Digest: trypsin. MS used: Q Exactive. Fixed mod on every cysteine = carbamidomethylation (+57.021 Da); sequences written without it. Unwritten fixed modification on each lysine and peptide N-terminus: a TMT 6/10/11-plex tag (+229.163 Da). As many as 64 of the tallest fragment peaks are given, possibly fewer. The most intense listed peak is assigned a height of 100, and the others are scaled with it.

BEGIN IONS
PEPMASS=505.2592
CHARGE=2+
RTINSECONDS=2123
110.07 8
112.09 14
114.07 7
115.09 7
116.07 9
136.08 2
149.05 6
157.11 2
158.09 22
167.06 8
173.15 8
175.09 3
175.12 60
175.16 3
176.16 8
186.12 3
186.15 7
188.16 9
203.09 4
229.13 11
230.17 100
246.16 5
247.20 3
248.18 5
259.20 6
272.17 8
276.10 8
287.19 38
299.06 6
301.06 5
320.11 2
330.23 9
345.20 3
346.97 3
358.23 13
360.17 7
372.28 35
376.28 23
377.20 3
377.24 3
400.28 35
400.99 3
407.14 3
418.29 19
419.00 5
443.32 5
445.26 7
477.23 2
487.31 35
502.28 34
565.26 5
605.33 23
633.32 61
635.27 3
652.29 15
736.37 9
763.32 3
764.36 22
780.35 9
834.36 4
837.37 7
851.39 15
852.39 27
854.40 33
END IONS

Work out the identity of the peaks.
ion	m/z
y1 +R	175.12
y2 +A	246.16
y3 +M	377.20
y5 +GM	565.26
y6 +S	652.29
b1 +Q	358.23
b2 +S	445.26
b3 +G	502.28
b4 +M	633.32
b5 +M	764.36
y1-H2O	157.11
y1-NH3	158.09
y2-NH3	229.13
y3-NH3	360.17
y6-NH3	635.27
a1	330.23
a4	605.33
a5	736.37
int. SGM	276.10
int. GMM	320.11
int. SGMM	407.14
immonium R-NH3	112.09
cleaved tag	230.17

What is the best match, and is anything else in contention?
QSGMMAR
Estimated confidence: very strong
Close rivals: none

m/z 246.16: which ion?
The ion observed at m/z 246.16 is y2. It represents the last 2 residues (AR), charge 1+.

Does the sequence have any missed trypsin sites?
Count: 0.